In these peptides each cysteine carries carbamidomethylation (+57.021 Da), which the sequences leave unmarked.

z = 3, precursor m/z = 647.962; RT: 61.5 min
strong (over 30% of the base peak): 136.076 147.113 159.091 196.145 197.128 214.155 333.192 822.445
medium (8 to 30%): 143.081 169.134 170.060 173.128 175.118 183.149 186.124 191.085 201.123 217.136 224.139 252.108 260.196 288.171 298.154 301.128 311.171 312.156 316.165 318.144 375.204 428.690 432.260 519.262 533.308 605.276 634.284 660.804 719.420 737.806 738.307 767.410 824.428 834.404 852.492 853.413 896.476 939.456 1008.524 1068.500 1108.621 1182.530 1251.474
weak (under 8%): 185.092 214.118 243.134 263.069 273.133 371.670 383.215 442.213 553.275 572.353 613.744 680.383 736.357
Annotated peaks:
y1: 147.113
y2: 333.192
y3: 432.260
y4: 533.308
y5: 680.383
y6: 767.410
y7: 824.428
y8: 939.456
y9: 1068.500
y10: 1182.530
y2-17: 316.165
y6-18^2: 375.204
b2-18: 224.139
b3-18: 311.171
b3-17: 312.156
b4-18: 442.213
b5-18: 605.276
b6-18^2: 371.670
b7-18^2: 428.690
a2: 214.155
int IS-28: 173.128
int IS: 201.123
int HN: 252.108
int YH-28: 273.133
int YH: 301.128
imm(Y): 136.076
imm(W): 159.091
Possible peptides:
* QISMYHNEDGSFTVWK - high
PTMs: none
Matched intensity: 52%
Cleavages seen: 10 of 15
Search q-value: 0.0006
Protein: Alpha-2-macroglobulin domain-containing protein (DPMN_187017, A0A9D4DPQ8)
Protein positions: 667-682
Neutral mass: 1940.864 Da
Order taken from the database: Q1-H6

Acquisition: The sample under study is from Dreissena polymorpha. Cleaved with trypsin. Measured on Q Exactive HF.